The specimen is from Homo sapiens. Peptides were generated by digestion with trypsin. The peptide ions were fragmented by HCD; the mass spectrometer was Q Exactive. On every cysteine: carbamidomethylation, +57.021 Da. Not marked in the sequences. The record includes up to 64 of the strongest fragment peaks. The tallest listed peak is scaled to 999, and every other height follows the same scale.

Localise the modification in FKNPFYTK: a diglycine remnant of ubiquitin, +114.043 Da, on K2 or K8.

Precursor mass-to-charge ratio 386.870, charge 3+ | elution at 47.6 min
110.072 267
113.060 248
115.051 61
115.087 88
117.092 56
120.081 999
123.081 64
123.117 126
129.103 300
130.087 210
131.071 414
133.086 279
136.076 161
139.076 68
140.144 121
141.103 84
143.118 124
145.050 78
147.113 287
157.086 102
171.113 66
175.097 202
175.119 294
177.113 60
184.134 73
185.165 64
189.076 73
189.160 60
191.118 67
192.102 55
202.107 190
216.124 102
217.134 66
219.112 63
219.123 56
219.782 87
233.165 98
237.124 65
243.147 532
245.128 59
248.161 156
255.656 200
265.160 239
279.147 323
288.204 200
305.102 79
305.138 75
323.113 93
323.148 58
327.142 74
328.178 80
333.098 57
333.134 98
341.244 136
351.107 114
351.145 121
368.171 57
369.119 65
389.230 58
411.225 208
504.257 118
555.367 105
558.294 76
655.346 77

site: K2 | peptide: FK[+114.0429]NPFYTK. Checked against y1 at 147.113, y2 at 248.161 and y3 at 411.225: K2 fits, no fit for K8.

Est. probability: 0.99
What each peak is: 147.113 y1, 248.161 y2, 411.225 y3, 558.294 y4, 655.346 y5, 328.178 y5(2+), 504.257 b3, 129.103 y1-18, 130.087 y1-17, 120.081 immonium F, 136.076 immonium Y